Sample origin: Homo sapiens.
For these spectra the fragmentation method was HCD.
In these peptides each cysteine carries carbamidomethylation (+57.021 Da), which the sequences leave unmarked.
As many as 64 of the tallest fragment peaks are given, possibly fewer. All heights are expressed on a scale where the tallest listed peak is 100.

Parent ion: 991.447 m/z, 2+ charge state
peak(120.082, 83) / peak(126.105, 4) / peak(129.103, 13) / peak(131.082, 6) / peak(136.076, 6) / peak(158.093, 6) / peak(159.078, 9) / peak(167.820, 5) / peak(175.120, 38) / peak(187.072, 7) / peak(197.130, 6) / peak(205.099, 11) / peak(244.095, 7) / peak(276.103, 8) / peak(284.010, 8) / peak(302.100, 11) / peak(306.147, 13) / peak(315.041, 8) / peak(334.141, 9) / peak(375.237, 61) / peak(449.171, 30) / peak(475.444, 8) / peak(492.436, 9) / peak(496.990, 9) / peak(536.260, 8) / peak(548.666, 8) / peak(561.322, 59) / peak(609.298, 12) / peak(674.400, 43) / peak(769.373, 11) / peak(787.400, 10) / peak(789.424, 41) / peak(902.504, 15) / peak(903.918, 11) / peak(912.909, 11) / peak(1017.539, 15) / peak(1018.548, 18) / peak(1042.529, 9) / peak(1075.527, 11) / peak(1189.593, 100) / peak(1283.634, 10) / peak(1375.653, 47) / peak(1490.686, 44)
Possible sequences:
1) SAFGEDGEGDDLDLWTVR 0.99
Modified residues: none
Theoretical neutral mass: 1980.8701 Da
Share of listed intensity explained: 78%
Protein's organism: Homo sapiens
Measured neutral mass: 1980.879 Da
Order not fixed by the main ion series: S1-A2, G4-E5, G7-E8, G9-D10, T16-V17
Peak assignments:
immonium F 120.08
a2 131.08
y1-NH3 158.09
b2 159.08
y1 175.12
internal GE 187.07
internal FG 205.10
internal GEG 244.10
internal GED 302.10
b3 306.15
internal FGE 334.14
y3 375.24
internal FGED 449.17
y4 561.32
y5 674.40
y6 789.42
y7 902.50
y8 1017.54
y8 isotope 1018.55
y10 1189.59
y12 1375.65
y13 1490.69